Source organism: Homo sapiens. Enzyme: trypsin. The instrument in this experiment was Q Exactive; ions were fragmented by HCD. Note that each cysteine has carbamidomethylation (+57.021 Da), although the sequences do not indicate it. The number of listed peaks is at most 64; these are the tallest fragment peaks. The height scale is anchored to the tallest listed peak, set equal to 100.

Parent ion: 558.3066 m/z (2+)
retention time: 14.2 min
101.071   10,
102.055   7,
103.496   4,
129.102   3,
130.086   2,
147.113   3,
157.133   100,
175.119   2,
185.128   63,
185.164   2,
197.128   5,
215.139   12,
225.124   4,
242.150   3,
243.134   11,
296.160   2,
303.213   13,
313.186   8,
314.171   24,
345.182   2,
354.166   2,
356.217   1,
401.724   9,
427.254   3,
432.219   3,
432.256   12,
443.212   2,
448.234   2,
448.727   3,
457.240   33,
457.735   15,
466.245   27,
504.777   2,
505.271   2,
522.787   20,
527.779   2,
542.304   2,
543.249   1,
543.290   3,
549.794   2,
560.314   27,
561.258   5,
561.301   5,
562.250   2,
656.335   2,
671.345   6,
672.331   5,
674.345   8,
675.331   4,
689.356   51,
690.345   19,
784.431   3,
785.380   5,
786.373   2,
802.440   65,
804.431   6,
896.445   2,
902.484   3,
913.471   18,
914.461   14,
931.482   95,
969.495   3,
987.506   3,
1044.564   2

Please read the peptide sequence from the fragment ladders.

Precursor (2+) at m/z 558.3066: neutral mass 1114.599 Da.

Starting from water plus a proton (19.018), the y series reads from the C-terminus:
y1 147.113: +128.095 = K
y2 303.213: +156.100 = R
y3 432.256: +129.043 = E
y4 560.314: +128.058 = Q
y5 689.356: +129.042 = E
y6 802.440: +113.084 = L/I
y7 931.482: +129.042 = E
y8 1044.564: +113.082 = L/I
Subtract the last y ion from the whole peptide (MH+): 71.04 = A

b fragments, read from the N-terminus, starting with one proton (1.007):
b2 185.128: +184.121 = a gap consistent with A + L/I
b3 314.171: +129.043 = E
b4 427.254: +113.083 = L/I
b 969.495: +542.241 = a gap of unknown composition
Last b ion to whole peptide (MH+, less water): 128.10 = K

The matched peptide is ALELEQERK, calculated mass 1114.598 Da. These steps cannot tell L from I.

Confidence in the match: 99%
Fragment annotation: 157.133 a2 | 931.482 y7 | 802.440 y6 | 185.128 b2 | 689.356 y5 | 457.240 y7-H2O++ | 560.314 y4 | 466.245 y7++ | 314.171 b3 | 522.787 y8++ | 913.471 y7-H2O | 457.735 y7-NH3++ | 914.461 y7-NH3 | 303.213 y2 | 215.139 internal LE-CO | 432.256 y3 | 243.134 internal LE | 101.071 immonium Q | 401.724 y6++ | 102.055 immonium E | 671.345 y5-H2O | 672.331 y5-NH3 | 225.124 internal LE-H2O | 543.290 y4-NH3 | 129.102 y1-H2O | 784.431 y6-H2O | 147.113 y1 | 969.495 b8 | 427.254 b4 | 542.304 y4-H2O | 1044.564 y8 | 549.794 precursor-NH3++ | 130.086 y1-NH3 | 296.160 b3-H2O | 345.182 y5++ | 356.217 internal LEL | 543.249 internal EQER